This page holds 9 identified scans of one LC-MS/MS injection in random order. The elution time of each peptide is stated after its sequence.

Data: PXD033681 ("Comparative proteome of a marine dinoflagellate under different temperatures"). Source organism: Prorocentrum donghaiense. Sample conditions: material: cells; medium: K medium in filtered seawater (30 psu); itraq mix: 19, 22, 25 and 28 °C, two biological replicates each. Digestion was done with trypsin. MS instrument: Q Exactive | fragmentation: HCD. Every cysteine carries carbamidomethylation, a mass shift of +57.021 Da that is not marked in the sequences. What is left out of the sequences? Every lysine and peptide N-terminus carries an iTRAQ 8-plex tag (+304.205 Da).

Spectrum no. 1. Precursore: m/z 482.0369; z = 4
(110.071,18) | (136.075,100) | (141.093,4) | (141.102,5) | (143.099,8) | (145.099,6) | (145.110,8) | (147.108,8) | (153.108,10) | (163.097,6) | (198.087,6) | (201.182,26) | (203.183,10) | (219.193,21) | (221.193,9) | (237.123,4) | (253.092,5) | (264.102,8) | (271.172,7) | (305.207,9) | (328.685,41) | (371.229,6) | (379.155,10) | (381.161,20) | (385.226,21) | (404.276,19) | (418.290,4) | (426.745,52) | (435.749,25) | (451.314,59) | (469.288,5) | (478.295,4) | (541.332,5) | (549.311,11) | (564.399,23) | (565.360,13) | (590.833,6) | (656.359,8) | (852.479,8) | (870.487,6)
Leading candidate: VHDLTINTYLK
Assignment confidence: 99%
What each peak is:
- Imm-H, 110.07
- Imm-Y, 136.08
- int. HD, 253.09
- b2^2, 271.17
- cleaved tag, 305.21
- b3^2, 328.69
- int. NTY, 379.16
- b4^2, 385.23
- b1, 404.28
- b5-H2O^2, 426.75
- b5^2, 435.75
- y1, 451.31
- b2, 541.33
- b7^2, 549.31
- y2, 564.40
- b8-H2O^2, 590.83
- b3, 656.36
- b5-H2O, 852.48
- b5, 870.49
Elution time: 42.6 minutes

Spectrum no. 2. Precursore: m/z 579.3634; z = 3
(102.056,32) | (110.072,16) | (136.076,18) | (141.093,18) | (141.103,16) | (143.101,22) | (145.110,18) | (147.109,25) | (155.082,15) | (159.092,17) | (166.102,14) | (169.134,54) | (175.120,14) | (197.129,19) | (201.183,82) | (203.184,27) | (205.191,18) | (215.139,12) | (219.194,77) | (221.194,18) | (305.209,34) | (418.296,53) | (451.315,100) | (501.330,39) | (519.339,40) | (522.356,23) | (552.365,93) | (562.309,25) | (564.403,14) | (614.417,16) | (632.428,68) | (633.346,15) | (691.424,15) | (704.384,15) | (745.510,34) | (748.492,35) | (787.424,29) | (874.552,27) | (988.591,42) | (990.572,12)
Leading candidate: LTLLENPVTK
Assignment confidence: 99%
What each peak is:
- Imm-E, 102.06
- int. PV-CO, 169.13
- int. PV, 197.13
- int. TL, 215.14
- cleaved tag, 305.21
- b1, 418.30
- y1, 451.32
- b2-H2O, 501.33
- b2, 519.34
- y2, 552.37
- b3-H2O, 614.42
- b3, 632.43
- b4, 745.51
- y4, 748.49
- b5, 874.55
- b6, 988.59
Elution time: 52.8 minutes

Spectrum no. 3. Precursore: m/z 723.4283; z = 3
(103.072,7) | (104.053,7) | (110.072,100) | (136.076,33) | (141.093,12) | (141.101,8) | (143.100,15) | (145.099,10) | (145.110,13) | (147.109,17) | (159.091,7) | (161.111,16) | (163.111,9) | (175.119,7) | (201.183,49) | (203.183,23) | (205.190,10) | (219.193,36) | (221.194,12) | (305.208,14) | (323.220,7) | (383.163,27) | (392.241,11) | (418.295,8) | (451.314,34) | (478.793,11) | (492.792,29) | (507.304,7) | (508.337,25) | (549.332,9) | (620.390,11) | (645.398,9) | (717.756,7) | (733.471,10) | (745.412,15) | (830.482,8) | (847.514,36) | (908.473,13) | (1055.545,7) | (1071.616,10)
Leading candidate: TTLLNHILQANHGK
Assignment confidence: 99%
What each peak is:
- Imm-H, 110.07
- y1, 451.31
- b6^2, 492.79
- b2, 507.30
- y2, 508.34
- b7^2, 549.33
- b3, 620.39
- y3, 645.40
- precursor-NH3^3, 717.76
- b4, 733.47
- y5, 830.48
- b5, 847.51
- y7, 1071.62
Elution time: 50.2 minutes

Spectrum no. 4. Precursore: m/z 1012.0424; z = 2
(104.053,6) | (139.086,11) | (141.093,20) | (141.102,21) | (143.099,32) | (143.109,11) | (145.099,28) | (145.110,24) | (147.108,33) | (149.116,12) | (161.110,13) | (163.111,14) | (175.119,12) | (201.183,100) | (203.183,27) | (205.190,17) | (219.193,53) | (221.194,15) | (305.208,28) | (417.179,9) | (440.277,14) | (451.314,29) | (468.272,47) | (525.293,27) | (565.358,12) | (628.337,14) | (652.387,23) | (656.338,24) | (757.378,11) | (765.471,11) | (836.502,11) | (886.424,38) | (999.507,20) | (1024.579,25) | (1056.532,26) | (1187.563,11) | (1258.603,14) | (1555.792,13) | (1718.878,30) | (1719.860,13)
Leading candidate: YGMTEIGMALSNK
Assignment confidence: 99%
What each peak is:
- Imm-M, 104.05
- cleaved tag, 305.21
- a1, 440.28
- y1, 451.31
- b1, 468.27
- b2, 525.29
- y2, 565.36
- a3, 628.34
- y3, 652.39
- b3, 656.34
- b4, 757.38
- y4, 765.47
- y5, 836.50
- b5, 886.42
- b6, 999.51
- y7, 1024.58
- b7, 1056.53
- b8, 1187.56
- b9, 1258.60
- y12, 1555.79
Elution time: 53.5 minutes

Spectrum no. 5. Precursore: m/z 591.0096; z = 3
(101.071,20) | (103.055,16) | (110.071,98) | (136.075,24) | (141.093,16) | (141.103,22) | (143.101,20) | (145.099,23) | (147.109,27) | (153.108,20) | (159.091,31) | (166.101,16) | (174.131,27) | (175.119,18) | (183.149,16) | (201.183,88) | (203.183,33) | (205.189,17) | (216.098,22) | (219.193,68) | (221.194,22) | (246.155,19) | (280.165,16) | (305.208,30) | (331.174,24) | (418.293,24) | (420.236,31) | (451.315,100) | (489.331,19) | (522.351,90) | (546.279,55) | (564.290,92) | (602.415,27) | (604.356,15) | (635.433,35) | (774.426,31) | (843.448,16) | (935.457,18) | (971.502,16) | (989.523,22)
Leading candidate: DGSPLSQFLAK
Assignment confidence: 99%
What each peak is:
- Imm-Q, 101.07
- cleaved tag, 305.21
- b1, 420.24
- y1, 451.32
- y2, 522.35
- b3-H2O, 546.28
- b3, 564.29
- y3, 635.43
- b5, 774.43
- b6-H2O, 843.45
- b7-H2O, 971.50
- b7, 989.52
Elution time: 53.3 minutes

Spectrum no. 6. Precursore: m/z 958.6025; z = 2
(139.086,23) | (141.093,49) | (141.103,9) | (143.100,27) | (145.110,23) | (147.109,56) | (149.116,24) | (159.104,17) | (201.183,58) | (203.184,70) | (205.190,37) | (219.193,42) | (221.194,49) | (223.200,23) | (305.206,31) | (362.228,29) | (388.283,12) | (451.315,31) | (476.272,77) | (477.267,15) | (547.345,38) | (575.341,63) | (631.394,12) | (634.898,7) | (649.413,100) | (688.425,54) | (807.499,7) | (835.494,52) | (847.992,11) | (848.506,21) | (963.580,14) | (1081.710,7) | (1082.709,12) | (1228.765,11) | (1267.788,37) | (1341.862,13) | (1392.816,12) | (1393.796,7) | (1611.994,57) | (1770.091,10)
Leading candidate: GNVLFKPTK
Assignment confidence: 99%
What each peak is:
- b1, 362.23
- y1, 451.32
- b2, 476.27
- a3, 547.35
- b3, 575.34
- y3, 649.41
- b4, 688.43
- a5, 807.50
- b5, 835.49
- y4, 1081.71
- b6, 1267.79
- y6, 1341.86
Elution time: 25.4 minutes

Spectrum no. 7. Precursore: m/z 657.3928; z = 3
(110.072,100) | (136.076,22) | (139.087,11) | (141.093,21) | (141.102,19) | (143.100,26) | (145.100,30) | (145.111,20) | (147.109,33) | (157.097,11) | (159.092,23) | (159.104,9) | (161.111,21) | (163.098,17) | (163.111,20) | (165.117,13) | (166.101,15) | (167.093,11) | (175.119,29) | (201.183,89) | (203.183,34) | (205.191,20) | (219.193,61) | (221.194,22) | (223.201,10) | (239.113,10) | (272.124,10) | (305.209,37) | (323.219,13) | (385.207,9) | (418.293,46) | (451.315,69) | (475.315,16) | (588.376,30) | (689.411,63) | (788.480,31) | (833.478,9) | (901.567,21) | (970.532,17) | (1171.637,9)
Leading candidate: LGVDVLVSGHTHK
Assignment confidence: 99%
What each peak is:
- Imm-H, 110.07
- int. GVD, 272.12
- cleaved tag, 305.21
- b1, 418.29
- y1, 451.32
- b2, 475.32
- y2, 588.38
- b4, 689.41
- b5, 788.48
- b6, 901.57
- y6, 970.53
Elution time: 31.1 minutes

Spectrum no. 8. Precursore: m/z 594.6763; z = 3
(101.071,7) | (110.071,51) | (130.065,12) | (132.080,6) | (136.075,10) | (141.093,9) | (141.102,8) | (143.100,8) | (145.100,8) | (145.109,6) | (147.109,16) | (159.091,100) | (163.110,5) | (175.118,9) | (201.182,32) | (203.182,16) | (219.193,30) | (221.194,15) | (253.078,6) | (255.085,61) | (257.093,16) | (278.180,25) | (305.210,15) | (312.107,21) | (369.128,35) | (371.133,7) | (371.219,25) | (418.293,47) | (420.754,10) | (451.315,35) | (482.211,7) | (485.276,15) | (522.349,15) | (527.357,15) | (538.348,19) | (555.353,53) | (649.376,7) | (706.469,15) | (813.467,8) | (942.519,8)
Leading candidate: LHWVEFQSK
Assignment confidence: 99%
What each peak is:
- Imm-Q, 101.07
- Imm-H, 110.07
- Imm-W, 159.09
- b2^2, 278.18
- cleaved tag, 305.21
- b3^2, 371.22
- b1, 418.29
- b4^2, 420.75
- y1, 451.32
- b5^2, 485.28
- a2, 527.36
- y2, 538.35
- b2, 555.35
- y3-NH3, 649.38
- y4, 813.47
- y5, 942.52
Elution time: 42.9 minutes

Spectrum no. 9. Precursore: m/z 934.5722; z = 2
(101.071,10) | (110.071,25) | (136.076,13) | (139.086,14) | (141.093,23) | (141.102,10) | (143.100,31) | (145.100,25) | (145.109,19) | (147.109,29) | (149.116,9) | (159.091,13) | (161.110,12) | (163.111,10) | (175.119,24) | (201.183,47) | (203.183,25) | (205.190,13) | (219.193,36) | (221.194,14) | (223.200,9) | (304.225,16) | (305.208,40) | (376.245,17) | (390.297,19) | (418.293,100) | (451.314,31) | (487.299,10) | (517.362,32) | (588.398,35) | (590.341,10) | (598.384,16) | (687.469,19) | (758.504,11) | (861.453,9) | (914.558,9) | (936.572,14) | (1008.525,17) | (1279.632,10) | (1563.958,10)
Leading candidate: IVAVASSPLQFK
Assignment confidence: 99%
What each peak is:
- Imm-Q, 101.07
- cleaved tag, 305.21
- a1, 390.30
- b1, 418.29
- y1, 451.31
- b2, 517.36
- b3, 588.40
- y2, 598.38
- b4, 687.47
- b5, 758.50
- b7-H2O, 914.56
- y5, 936.57
Elution time: 55.5 minutes